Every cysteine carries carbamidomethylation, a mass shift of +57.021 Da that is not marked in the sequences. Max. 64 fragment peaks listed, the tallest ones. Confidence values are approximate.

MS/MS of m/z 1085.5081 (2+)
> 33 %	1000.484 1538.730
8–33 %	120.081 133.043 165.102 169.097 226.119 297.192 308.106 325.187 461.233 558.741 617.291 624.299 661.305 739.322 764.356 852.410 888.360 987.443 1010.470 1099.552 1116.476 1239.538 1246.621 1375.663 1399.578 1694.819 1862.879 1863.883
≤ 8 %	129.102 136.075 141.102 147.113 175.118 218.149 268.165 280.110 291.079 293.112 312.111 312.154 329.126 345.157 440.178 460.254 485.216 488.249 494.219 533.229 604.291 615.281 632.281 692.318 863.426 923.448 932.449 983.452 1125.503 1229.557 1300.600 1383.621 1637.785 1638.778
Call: FCPAGVYEFVPLEQGD(-h2o)GFR (0.80); else other (0.20)
Precursor neutral mass: 2169.002 Da
Identified fragments:
120.081  F immonium
133.043  C(cam) immonium
136.075  Y immonium
141.102  int(PA-28)
169.097  int(PA)
175.118  y1
226.119  int(PAG)
280.110  a2
293.112  int(YE)
308.106  b2
325.187  int(PAGV)
329.126  int(CPA)
440.178  int(YEF)
488.249  int(PAGVY)
604.291  a6
617.291  int(PAGVYE)
632.281  b6
661.305  y6
923.448  y17-17^2+
983.452  y9-17
1000.484  y9
1099.552  y10
1246.621  y11
1375.663  y12
1538.730  y13
1637.785  b14
1638.778  b14 13C

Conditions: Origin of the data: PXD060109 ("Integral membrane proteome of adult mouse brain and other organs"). Sample organism: Mus musculus. Peptides were generated by digestion with trypsin.